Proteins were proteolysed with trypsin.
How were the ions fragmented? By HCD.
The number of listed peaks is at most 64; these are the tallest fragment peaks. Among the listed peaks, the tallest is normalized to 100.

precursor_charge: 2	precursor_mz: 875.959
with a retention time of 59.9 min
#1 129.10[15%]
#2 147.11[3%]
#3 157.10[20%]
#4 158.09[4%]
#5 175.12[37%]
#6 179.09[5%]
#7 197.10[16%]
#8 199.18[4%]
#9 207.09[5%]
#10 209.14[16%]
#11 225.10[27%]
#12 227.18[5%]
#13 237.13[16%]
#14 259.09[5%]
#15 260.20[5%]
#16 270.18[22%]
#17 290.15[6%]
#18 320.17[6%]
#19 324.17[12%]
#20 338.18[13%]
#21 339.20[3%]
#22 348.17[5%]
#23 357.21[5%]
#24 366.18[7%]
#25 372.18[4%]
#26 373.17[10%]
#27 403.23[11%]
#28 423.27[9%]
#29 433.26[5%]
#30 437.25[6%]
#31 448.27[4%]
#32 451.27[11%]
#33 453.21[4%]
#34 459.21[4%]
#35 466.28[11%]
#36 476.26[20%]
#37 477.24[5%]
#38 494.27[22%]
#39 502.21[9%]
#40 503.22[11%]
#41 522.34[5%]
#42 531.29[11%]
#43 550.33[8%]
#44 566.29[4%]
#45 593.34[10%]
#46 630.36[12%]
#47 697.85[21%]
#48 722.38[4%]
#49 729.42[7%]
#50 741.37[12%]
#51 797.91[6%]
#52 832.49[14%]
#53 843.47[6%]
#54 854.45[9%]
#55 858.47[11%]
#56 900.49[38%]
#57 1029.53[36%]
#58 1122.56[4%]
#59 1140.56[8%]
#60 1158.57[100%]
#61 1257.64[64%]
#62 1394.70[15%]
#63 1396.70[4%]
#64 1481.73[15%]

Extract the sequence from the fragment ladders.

The neutral mass of the precursor (m/z 875.959, 2+) is 1749.903 Da.

y ladder as read from the C-terminus, with water plus a proton (19.018) as the base:
y1 175.12: +156.10 = R
y2 290.15: +115.03 = D
y3 403.23: +113.08 = L/I
y4 531.29: +128.06 = Q
y5 630.36: +99.07 = V
y6 729.42: +99.06 = V
y7 843.47: +114.05 = N
y8 900.49: +57.02 = G
y9 1029.53: +129.04 = E
y10 1158.57: +129.04 = E
y11 1257.64: +99.07 = V
y12 1394.70: +137.06 = H
y13 1481.73: +87.03 = S
From the last y ion to the intact peptide (MH+): 269.18 = tentatively L/I + R, order unknown

Take a proton (1.007) as the start and read the b series from the N-terminus:
b(n) 157.10: +156.09 = tentatively R, or G + V, order unknown
b(n) 270.18: +113.08 = L/I
b(n) 357.21: +87.03 = S
b(n) 494.27: +137.06 = H
b(n) 593.34: +99.07 = V
b(n) 722.38: +129.04 = E

So far the sequence reads [156.09]LSHVEEGNVVQLDR, with masses in place of the unread parts. L = Leu or Ile.

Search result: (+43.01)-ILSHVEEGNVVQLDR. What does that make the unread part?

156.09 = (+43.01)-I (calculated 156.090)
Its calculated mass is 1749.901 Da, and the precursor gives 1749.903.

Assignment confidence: 99%
Assignments: 129.10 [a1]; 157.10 [b1]; 158.09 [y1-NH3]; 175.12 [y1]; 197.10 [internal SH-CO]; 207.09 [internal SH-H2O]; 209.14 [internal HV-CO]; 225.10 [internal SH]; 237.13 [internal HV]; 259.09 [internal EE]; 270.18 [b2]; 290.15 [y2]; 320.17 [internal LSH-H2O]; 324.17 [internal SHV]; 338.18 [internal LSH]; 339.20 [b3-H2O]; 348.17 [internal HVE-H2O]; 357.21 [b3]; 366.18 [internal HVE]; 403.23 [y3]; 437.25 [internal LSHV]; 453.21 [internal SHVE]; 466.28 [a4]; 476.26 [b4-H2O]; 494.27 [b4]; 531.29 [y4]; 593.34 [b5]; 630.36 [y5]; 697.85 [y12++]; 722.38 [b6]; 729.42 [y6]; 741.37 [y13++]; 797.91 [y14++]; 843.47 [y7]; 900.49 [y8]; 1029.53 [y9]; 1140.56 [y10-H2O]; 1158.57 [y10]; 1257.64 [y11]; 1394.70 [y12]; 1481.73 [y13]